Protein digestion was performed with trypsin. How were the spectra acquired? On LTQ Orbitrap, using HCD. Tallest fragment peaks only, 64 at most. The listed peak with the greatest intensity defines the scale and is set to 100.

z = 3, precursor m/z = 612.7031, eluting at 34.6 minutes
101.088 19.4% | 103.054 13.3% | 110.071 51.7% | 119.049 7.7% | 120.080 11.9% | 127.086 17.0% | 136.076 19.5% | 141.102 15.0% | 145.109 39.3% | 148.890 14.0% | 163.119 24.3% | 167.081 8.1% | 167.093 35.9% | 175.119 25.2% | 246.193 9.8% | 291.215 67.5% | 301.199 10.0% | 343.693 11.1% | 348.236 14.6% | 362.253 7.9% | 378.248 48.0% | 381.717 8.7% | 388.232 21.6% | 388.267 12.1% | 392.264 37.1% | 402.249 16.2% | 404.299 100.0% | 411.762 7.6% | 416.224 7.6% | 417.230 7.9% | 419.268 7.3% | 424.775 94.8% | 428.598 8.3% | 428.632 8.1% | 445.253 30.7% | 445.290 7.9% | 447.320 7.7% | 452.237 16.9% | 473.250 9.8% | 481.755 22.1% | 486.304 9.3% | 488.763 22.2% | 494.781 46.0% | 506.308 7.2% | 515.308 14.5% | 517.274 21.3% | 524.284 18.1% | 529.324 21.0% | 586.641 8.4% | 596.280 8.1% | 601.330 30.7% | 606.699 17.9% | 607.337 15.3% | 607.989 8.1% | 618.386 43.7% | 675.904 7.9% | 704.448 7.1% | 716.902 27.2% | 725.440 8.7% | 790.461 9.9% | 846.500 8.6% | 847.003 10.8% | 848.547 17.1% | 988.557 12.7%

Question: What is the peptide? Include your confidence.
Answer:
* (itraq4)-IEVDK(itraq4)N(deam)GK(itraq4)DLK(itraq4) (99%)

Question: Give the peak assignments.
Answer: tag ion (145.109) | y1 (291.215) | y2 (404.299) | y5²⁺ (424.775) | int(K(itraq4)N(deam)G) (445.253) | b3 (486.304) | b6²⁺ (494.781) | b4 (601.330) | precursor-H2O³⁺ (606.699) | y7²⁺ (618.386) | y8²⁺ (675.904) | b9²⁺ (716.902) | y9²⁺ (725.440) | y5 (848.547) | b6 (988.557)

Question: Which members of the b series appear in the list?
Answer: b3, b4, b6 and b9.

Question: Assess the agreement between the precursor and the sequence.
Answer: Expected m/z 612.7023; deviation +1.3 ppm.